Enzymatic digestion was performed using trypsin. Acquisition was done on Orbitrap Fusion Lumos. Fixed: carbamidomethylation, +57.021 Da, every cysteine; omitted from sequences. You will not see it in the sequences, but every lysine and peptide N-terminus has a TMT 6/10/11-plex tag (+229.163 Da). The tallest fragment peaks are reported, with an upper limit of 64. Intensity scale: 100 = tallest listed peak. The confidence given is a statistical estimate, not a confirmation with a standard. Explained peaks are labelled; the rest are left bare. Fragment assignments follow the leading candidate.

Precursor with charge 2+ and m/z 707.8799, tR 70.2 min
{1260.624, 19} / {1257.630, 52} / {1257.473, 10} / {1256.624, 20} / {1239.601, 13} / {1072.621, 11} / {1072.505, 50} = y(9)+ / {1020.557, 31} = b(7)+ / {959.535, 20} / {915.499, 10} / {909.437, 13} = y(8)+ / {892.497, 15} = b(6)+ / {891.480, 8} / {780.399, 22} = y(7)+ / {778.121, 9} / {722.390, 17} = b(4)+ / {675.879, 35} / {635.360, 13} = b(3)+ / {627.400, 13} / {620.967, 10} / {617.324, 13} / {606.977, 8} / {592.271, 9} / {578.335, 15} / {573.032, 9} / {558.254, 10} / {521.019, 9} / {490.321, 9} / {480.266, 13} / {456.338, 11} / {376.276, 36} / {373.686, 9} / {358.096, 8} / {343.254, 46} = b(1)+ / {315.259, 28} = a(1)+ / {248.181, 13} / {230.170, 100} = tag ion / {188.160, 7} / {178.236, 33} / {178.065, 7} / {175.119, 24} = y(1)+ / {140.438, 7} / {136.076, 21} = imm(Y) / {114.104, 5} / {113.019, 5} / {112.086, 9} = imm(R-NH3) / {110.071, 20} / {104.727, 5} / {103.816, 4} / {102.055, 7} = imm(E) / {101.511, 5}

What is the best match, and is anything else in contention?
IYESIGQYGR [near certain, 99%]

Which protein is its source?
Protein PALS1 (PALS1, A0ABI8AA53), residues 242 to 251.

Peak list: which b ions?
b1, b3, b4, b6 and b7.